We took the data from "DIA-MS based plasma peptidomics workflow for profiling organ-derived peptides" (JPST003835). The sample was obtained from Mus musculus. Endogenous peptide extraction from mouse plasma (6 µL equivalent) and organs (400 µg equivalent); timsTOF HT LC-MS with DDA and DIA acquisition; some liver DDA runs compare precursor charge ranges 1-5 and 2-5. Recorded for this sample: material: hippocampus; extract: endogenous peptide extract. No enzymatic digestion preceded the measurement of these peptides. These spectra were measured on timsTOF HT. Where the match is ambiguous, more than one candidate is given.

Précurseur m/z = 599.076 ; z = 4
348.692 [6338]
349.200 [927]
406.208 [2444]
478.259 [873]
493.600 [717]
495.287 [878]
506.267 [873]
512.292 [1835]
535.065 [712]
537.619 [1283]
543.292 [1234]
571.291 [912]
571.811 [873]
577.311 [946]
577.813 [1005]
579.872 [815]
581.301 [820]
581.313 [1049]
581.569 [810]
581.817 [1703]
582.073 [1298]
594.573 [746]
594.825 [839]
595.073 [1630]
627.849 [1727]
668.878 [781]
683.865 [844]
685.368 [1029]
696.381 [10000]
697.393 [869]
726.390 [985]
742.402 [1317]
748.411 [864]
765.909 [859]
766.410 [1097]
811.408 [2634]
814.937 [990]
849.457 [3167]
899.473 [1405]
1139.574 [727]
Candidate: APSGRMSVLKNLQSLDPSHRIS
Posterior probability: 90%
Modified residues: none | Monoisotopic mass: 2392.2645 Da | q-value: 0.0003 | Protein match: Cholecystokinin (Cck, P09240) | Location: 72-93
Peaks accounted for: y6 696.381, y6++ 348.692, b16++ 849.457, y7 811.408, y7++ 406.208, y4 512.292, b12++ 627.849, prec-NH3++++ 13C 595.073, b9 899.473, y20+++ 742.402, y5-H2O 581.313, b14-H2O++ 726.390, y9++ 506.267, y12++ 683.865, prec-NH3++++ 594.825, prec-H2O++++ 594.573, y10 1139.574